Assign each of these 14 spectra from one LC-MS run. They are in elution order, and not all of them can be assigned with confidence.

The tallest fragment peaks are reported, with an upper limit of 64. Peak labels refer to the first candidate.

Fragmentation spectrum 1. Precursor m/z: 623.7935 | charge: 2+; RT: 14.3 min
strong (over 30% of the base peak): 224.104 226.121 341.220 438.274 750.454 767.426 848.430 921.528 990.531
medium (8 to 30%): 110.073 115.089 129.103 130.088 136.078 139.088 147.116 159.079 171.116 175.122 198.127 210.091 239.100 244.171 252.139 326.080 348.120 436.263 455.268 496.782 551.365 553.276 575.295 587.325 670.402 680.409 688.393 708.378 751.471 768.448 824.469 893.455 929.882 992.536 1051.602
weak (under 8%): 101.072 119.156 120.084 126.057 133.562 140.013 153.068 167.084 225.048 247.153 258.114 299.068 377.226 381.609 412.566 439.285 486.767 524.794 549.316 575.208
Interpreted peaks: {"147.116": "y1 +K", "244.171": "y2 +P", "341.220": "y3 +P", "438.274": "y4 +P", "551.365": "y5 +L", "680.409": "y6 +E", "824.469": "y8 +GS", "921.528": "y9 +P", "159.079": "b2 +GT", "326.080": "b3 +S[Phospho]", "129.103": "y1-H2O", "130.088": "y1-NH3"}
Sequence: GTS[Phospho]PGSELPPPK (0.95)
Monoisotopic mass: 1245.5642 Da
Residues whose order the peaks leave open: G1-T2, G5-S6

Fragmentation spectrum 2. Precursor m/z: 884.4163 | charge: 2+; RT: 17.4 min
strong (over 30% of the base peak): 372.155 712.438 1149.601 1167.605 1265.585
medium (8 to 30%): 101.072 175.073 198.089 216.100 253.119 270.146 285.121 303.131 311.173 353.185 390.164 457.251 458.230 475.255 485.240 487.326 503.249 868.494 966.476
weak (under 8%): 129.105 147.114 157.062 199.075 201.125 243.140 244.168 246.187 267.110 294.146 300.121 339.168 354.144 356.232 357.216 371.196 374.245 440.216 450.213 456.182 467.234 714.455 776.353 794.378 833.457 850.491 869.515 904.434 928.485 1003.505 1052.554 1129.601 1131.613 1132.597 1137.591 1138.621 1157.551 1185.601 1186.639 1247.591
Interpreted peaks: {"147.114": "y1 +K", "246.187": "y2 +V", "374.245": "y3 +Q", "487.326": "y4 +L", "712.438": "y6 +PQ", "966.476": "y8 +SS[Phospho]", "1265.585": "y11 +PSD", "175.073": "b2 +SS", "303.131": "b3 +Q", "390.164": "b4 +S", "503.249": "b5 +L", "129.105": "y1-H2O", "356.232": "y3-H2O", "357.216": "y3-NH3", "868.494": "y8-H3PO4", "1167.605": "y11-H3PO4", "157.062": "b2-H2O", "285.121": "b3-H2O", "372.155": "b4-H2O", "485.240": "b5-H2O", "475.255": "a5", "198.089": "int SQ-H2O", "201.125": "int SL", "216.100": "int SQ", "300.121": "int PSD", "101.072": "imm(Q)"}
Sequence: SSQSLPSDSS[Phospho]PQLQVK (0.70); or SSQSLPSDS[Phospho]SPQLQVK (0.25)
Localization is not certain.

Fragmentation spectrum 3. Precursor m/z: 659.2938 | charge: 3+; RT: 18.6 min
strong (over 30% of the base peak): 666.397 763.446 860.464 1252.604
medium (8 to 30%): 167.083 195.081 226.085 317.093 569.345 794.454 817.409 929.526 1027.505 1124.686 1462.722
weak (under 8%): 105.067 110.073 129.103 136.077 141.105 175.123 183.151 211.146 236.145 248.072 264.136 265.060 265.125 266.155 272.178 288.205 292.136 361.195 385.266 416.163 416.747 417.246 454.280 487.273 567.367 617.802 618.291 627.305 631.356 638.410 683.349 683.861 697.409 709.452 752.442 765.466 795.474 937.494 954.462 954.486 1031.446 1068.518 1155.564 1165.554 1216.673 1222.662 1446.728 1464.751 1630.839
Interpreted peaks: {"175.123": "y1 +R", "288.205": "y2 +L", "417.246": "y3 +E", "631.356": "y5 +VD", "817.409": "y7 +GE", "954.462": "y8 +H", "1068.518": "y9 +N", "1155.564": "y10 +S", "1252.604": "y11 +P", "683.349": "y12²⁺ +L", "1462.722": "y13 +P", "248.072": "b2 +SC[Carbamidomethyl]", "617.802": "y11-H2O²⁺", "618.291": "y11-NH3²⁺", "1630.839": "y15-H3PO4", "317.093": "b3-H3PO4", "416.163": "b4-H3PO4", "110.073": "imm(H)"}
Sequence: SC[Carbamidomethyl]S[Phospho]VPLPSNHGEVDELR (0.95)
Monoisotopic mass: 1974.8507 Da
Residues whose order the peaks leave open: S1-C2, S3-V4, G11-E12, V13-D14

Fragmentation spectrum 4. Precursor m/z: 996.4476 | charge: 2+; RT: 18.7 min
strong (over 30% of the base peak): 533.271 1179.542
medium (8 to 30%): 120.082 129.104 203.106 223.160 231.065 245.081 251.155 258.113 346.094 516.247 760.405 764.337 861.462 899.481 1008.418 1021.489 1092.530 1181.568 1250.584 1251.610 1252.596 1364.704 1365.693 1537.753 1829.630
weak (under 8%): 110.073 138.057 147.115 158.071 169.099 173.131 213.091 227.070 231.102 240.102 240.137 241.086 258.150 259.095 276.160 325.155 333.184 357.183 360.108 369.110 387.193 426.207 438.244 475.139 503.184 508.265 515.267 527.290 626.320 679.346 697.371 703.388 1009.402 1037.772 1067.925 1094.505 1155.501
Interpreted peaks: {"533.271": "y5", "703.388": "y7 +GI", "760.405": "y8 +G", "861.462": "y9 +T", "1021.489": "y10 +C[Carbamidomethyl]", "1092.530": "y11 +A", "1179.542": "y12 +S", "1250.584": "y13 +A", "1537.753": "y16 +SSL", "515.267": "y5-H2O", "516.247": "y5-NH3", "258.113": "b3-H3PO4", "357.183": "b4-H3PO4"}
Sequence: TSS[Phospho]VSSLASAC[Carbamidomethyl]TGGIPSSSR (0.35); or TS[Phospho]SVSSLASAC[Carbamidomethyl]TGGIPSSSR (0.30); or T[Phospho]SSVSSLASAC[Carbamidomethyl]TGGIPSSSR (0.15)
Localization is not certain.

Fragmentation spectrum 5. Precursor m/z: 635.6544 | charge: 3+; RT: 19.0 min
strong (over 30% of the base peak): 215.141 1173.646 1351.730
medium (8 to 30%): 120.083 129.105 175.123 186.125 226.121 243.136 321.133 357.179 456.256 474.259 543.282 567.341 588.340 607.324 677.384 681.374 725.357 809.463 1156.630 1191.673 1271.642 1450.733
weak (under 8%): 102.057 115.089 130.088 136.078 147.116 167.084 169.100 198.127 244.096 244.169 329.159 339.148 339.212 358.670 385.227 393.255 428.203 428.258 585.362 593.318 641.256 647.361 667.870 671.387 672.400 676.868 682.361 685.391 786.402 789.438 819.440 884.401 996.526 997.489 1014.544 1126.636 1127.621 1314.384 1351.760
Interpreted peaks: {"147.116": "y1 +K", "474.259": "y4 +PTE", "641.256": "y5 +S[Phospho]", "321.133": "y5²⁺", "725.357": "y12²⁺", "243.136": "b2 +LE", "357.179": "b3 +N", "130.088": "y1-NH3", "543.282": "y5-H3PO4", "786.402": "y7-H3PO4", "1351.730": "y12-H3PO4", "215.141": "a2", "102.057": "imm(E)"}
Sequence: LENVPQLNLDKS[Phospho]PTEK (0.90)
Monoisotopic mass: 1903.9292 Da
Residues whose order the peaks leave open: L1-E2, P5-K11, P13-E15

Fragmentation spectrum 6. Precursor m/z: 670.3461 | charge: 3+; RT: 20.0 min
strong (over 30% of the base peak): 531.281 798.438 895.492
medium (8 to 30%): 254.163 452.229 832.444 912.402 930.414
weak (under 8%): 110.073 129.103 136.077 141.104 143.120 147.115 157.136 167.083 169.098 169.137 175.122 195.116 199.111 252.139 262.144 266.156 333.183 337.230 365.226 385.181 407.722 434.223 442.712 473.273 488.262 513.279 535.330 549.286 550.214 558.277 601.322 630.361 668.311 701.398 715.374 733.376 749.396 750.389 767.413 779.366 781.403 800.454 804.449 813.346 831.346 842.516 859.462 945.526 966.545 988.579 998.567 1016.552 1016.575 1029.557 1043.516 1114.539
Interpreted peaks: {"147.115": "y1 +K", "262.144": "y2 +D", "333.183": "y3 +A", "434.223": "y4 +T", "531.281": "y5 +P", "630.361": "y6 +V", "701.398": "y7 +A", "798.438": "y8 +P", "895.492": "y9 +P", "966.545": "y10 +A", "254.163": "b2 +RP", "550.214": "b4 +ES[Phospho]", "831.346": "b7 +PPS", "930.414": "b8 +V", "1043.516": "b9 +L", "1114.539": "b10 +A", "129.103": "y1-H2O", "513.279": "y5-H2O", "781.403": "y8-NH3", "452.229": "b4-H3PO4", "549.286": "b5-H3PO4", "733.376": "b7-H3PO4", "813.346": "b7-H2O", "832.444": "b8-H3PO4", "912.402": "b8-H2O", "945.526": "b9-H3PO4", "473.273": "b9-H3PO4²⁺", "1016.552": "b10-H3PO4", "141.104": "int AP-CO", "169.098": "int AP", "195.116": "int PP", "199.111": "int PT"}
Sequence: RPES[Phospho]PPSVLAPPAVPTADK (0.99)
Monoisotopic mass: 2008.0031 Da
Residues whose order the peaks leave open: R1-P2, E3-S4, P5-S7

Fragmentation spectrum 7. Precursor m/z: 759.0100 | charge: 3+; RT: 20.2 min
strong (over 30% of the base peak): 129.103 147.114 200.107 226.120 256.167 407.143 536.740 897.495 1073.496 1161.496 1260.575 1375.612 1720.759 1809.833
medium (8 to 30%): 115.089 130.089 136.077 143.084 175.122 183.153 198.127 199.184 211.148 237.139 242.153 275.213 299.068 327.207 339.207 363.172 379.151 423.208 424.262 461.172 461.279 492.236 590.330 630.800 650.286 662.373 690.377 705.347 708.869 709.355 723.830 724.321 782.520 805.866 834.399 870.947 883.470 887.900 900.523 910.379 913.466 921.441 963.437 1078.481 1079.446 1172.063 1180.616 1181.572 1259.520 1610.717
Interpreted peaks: {"147.114": "y1 +K", "275.213": "y2 +K", "461.279": "y4 +AD", "590.330": "y5 +E", "705.347": "y6 +D", "834.399": "y7 +E", "963.437": "y8 +E", "1078.481": "y9 +D", "143.084": "b2 +AA", "256.167": "b3 +L", "129.103": "y1-H2O", "130.089": "y1-NH3", "1161.496": "y10-H3PO4", "1260.575": "y11-H3PO4", "630.800": "y11-H3PO4²⁺", "1375.612": "y12-H3PO4", "723.830": "y13-H3PO4²⁺", "115.089": "a2", "363.172": "int AQY", "136.077": "imm(Y)"}
Sequence: AALLAQYADVT[Phospho]DEEDEADKK (0.99)
Monoisotopic mass: 2273.9941 Da
Residues whose order the peaks leave open: L4-T11, A17-D18

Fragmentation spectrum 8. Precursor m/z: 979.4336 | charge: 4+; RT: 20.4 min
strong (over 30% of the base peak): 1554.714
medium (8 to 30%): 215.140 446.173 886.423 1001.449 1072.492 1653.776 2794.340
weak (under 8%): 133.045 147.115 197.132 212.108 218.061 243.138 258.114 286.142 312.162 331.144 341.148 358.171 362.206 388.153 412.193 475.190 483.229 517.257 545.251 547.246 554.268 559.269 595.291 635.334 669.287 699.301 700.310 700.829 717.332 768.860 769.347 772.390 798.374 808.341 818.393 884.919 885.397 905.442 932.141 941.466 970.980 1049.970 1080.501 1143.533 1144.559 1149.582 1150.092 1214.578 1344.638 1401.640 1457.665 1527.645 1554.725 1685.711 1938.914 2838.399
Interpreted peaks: {"147.115": "y1 +K", "362.206": "y3 +SQ", "635.334": "y5 +C[Carbamidomethyl]L", "772.390": "y6 +H", "886.423": "y8 +GG", "1001.449": "y9 +D", "1072.492": "y10 +A", "358.171": "y10³⁺", "1143.533": "y11 +A", "1214.578": "y12 +A", "700.829": "y14²⁺ +GE", "1457.665": "y15 +G", "1554.714": "y16 +P", "1653.776": "y17 +V", "884.919": "y18²⁺ +D", "941.466": "y19²⁺ +L", "1938.914": "y20 +G", "1049.970": "y21²⁺ +C[Carbamidomethyl]", "700.310": "y21³⁺", "243.138": "b2 +EL", "768.860": "y16-H2O²⁺", "769.347": "y16-NH3²⁺", "818.393": "y17-H2O²⁺", "312.162": "b3-H2O", "699.301": "b7-H2O", "798.374": "b8-H2O", "547.246": "b11-H3PO4²⁺", "1527.645": "b14-H2O", "1685.711": "b16-H2O", "215.140": "a2", "197.132": "int VP", "218.061": "int C[Carbamidomethyl]G", "286.142": "int DVA", "331.144": "int LC[Carbamidomethyl]G", "341.148": "int PGGE", "388.153": "int SGQD", "446.173": "int C[Carbamidomethyl]GLD", "133.045": "imm(C(cam))"}
Sequence: ELSSGQDVAHS[Phospho]PQESALC[Carbamidomethyl]GLDVPGGEAAADGGHC[Carbamidomethyl]LSQK (0.35); or ELS[Phospho]SGQDVAHSPQESALC[Carbamidomethyl]GLDVPGGEAAADGGHC[Carbamidomethyl]LSQK (0.30); or ELSS[Phospho]GQDVAHSPQESALC[Carbamidomethyl]GLDVPGGEAAADGGHC[Carbamidomethyl]LSQK (0.15); or ELSSGQDVAHSPQES[Phospho]ALC[Carbamidomethyl]GLDVPGGEAAADGGHC[Carbamidomethyl]LSQK (0.05)
Localization is not certain.

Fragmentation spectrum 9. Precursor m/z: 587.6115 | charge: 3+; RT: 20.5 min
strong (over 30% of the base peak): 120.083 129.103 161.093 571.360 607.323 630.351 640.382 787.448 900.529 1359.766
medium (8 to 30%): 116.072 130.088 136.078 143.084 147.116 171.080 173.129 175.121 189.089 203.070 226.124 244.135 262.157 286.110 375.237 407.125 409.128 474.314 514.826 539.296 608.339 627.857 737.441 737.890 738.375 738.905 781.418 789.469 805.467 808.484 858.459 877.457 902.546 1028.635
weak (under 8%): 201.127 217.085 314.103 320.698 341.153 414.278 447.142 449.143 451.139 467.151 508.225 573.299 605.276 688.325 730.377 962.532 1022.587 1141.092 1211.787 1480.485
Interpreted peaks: {"175.121": "y1 +R", "375.237": "y3 +IS", "571.360": "y5 +PV", "189.089": "b2 +TS", "640.382": "y6-H3PO4", "320.698": "y6-H3PO4²⁺", "787.448": "y7-H3PO4", "900.529": "y8-H3PO4", "1028.635": "y9-H3PO4", "514.826": "y9-H3PO4²⁺", "737.890": "y13-H3PO4²⁺", "161.093": "a2", "120.083": "imm(F)"}
Sequence: TSDSEDKLFS[Phospho]PVISR (0.99)
Monoisotopic mass: 1759.8030 Da
Residues whose order the peaks leave open: T1-S2, D3-S10, P11-V12, I13-S14

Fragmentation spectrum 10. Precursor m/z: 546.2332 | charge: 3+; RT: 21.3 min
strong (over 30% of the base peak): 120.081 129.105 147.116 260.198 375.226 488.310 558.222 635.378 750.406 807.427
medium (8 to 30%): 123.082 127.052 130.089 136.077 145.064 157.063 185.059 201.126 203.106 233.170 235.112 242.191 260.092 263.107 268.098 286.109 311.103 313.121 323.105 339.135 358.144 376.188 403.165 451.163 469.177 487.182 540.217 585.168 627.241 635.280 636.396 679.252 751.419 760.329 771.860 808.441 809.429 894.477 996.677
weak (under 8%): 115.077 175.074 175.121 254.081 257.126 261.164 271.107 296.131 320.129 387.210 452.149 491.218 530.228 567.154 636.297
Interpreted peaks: {"260.198": "y2 +LK", "375.226": "y3 +D", "488.310": "y4 +L", "635.378": "y5 +F", "750.406": "y6 +D", "807.427": "y7 +G", "130.089": "y1-NH3", "271.107": "b3-H3PO4", "487.182": "b5-H3PO4", "558.222": "b6-H3PO4", "376.188": "int DFL", "491.218": "int DFLD", "120.081": "imm(F)"}
Sequence: S[Phospho]NSSEASSGDFLDLK (0.40); or SNS[Phospho]SEASSGDFLDLK (0.40); or SNSS[Phospho]EASSGDFLDLK (0.10)
Localization is not certain.

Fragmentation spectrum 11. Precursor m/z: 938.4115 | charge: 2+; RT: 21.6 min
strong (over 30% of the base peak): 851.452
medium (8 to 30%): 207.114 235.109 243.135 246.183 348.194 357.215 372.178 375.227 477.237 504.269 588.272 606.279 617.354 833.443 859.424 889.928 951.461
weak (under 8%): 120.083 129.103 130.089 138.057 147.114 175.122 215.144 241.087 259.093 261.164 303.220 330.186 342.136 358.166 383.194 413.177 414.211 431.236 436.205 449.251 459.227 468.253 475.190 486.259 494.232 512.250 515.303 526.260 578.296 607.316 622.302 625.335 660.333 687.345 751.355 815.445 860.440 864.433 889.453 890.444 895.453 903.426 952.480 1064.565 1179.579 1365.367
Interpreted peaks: {"175.122": "y1 +R", "436.205": "y3 +C[Carbamidomethyl]T", "622.302": "y5 +SV", "751.355": "y6 +E", "864.433": "y7 +L", "951.461": "y8 +S", "1064.565": "y9 +L", "1179.579": "y10 +D", "215.144": "b2 +LT"}
Sequence: LTS[Phospho]DAEDLSLESVC[Carbamidomethyl]TR (0.80); or LT[Phospho]SDAEDLSLESVC[Carbamidomethyl]TR (0.10)
Localization is not certain.

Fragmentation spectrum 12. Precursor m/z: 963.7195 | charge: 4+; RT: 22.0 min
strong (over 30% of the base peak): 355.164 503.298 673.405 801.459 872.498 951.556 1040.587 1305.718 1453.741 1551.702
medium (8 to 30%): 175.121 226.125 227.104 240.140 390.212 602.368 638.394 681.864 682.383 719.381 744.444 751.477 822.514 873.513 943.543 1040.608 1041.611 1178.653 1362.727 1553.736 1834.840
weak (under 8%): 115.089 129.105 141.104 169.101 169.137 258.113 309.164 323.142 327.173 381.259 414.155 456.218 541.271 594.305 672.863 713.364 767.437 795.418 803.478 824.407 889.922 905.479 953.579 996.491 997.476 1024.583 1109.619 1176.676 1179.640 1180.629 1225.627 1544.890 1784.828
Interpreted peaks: {"175.121": "y1 +R", "390.212": "y3 +SQ", "503.298": "y4 +L", "602.368": "y5 +V", "673.405": "y6 +A", "744.444": "y7 +A", "801.459": "y8 +G", "872.498": "y9 +A", "943.543": "y10 +A", "1040.587": "y11 +P", "1551.702": "y15", "1834.840": "y18 +GPE", "638.394": "b6", "751.477": "b7 +L", "822.514": "b8 +A", "951.556": "b9 +E", "1176.676": "b11 +PQ", "1305.718": "b12 +E", "1109.619": "y12-H3PO4", "1453.741": "y15-H3PO4", "141.104": "int PA-CO", "169.101": "int PA", "227.104": "int EP", "258.113": "int QE", "355.164": "int EPQ", "541.271": "int PAASVD"}
Sequence: ALEKPVLAEPQEPAASVDTAGPEPSC[Carbamidomethyl]S[Phospho]PAAGAAVLSQR (0.90); or ALEKPVLAEPQEPAASVDTAGPEPS[Phospho]C[Carbamidomethyl]SPAAGAAVLSQR (0.05)
Localization is not certain.
Monoisotopic mass: 3850.8448 Da
Residues whose order the peaks leave open: A1-V6, P10-Q11, P13-A20, G21-E23, P24-S27, S36-Q37

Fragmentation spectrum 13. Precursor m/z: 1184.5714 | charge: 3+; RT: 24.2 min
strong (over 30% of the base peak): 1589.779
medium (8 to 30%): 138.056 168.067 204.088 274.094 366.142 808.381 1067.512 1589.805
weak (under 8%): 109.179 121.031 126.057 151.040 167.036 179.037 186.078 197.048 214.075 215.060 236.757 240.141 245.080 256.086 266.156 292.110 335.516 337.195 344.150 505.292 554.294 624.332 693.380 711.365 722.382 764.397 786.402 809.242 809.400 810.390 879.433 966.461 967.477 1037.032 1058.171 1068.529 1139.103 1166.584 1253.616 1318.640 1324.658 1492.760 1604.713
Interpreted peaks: {"808.381": "y8", "879.433": "y9 +A", "966.461": "y10 +S", "1067.512": "y11 +T", "1166.584": "y12 +V", "1253.616": "y13 +S", "1324.658": "y14 +A", "1492.760": "y16 +PA", "1589.805": "y17 +P", "245.080": "b2 +DE", "344.150": "b3 +V", "786.402": "y17-H2O²⁺", "722.382": "b7-H3PO4", "266.156": "int APP", "337.195": "int APPA"}
Sequence: DEVVS[Phospho]PLPSALQGSSGSLSAPPAASVTSAPSTSSSSR (0.55); or DEVVSPLPSALQGSSGSLS[Phospho]APPAASVTSAPSTSSSSR (0.10); or DEVVSPLPS[Phospho]ALQGSSGSLSAPPAASVTSAPSTSSSSR (0.05); or DEVVSPLPSALQGS[Phospho]SGSLSAPPAASVTSAPSTSSSSR (0.05)
Localization is not certain.

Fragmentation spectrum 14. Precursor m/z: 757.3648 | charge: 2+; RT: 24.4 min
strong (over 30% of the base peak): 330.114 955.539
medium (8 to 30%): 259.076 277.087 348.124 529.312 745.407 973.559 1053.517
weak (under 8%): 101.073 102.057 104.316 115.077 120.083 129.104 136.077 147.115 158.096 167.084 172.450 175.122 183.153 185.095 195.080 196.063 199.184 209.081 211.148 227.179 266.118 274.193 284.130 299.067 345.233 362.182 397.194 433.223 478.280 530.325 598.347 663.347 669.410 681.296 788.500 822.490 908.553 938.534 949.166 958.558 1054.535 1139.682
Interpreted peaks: {"175.122": "y1 +R", "529.312": "y5", "1053.517": "y9", "277.087": "b2 +EM[Oxidation]", "348.124": "b3 +A", "745.407": "y7-H3PO4", "955.539": "y9-H3PO4", "259.076": "b2-H2O", "330.114": "b3-H2O", "102.057": "a1", "167.084": "int PS-H2O", "185.095": "int PS", "120.083": "imm(F)"}
Sequence: EM[Oxidation]ALPLFS[Phospho]PSAVR (0.99)
Monoisotopic mass: 1512.7048 Da
Residues whose order the peaks leave open: E1-M2, P5-S8, P9-V12

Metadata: Taxon: Mus musculus. Experimental condition: strain: D10.G4.1 T cell line; material: CD4+ T cells; time: 10 min; medium: RPMI 1640 with 10% fetal bovine serum and IL-2; extract: Fe-NTA phosphopeptide enrichment of tryptic digest. The protease here was trypsin. Spectra were acquired on Q Exactive HF.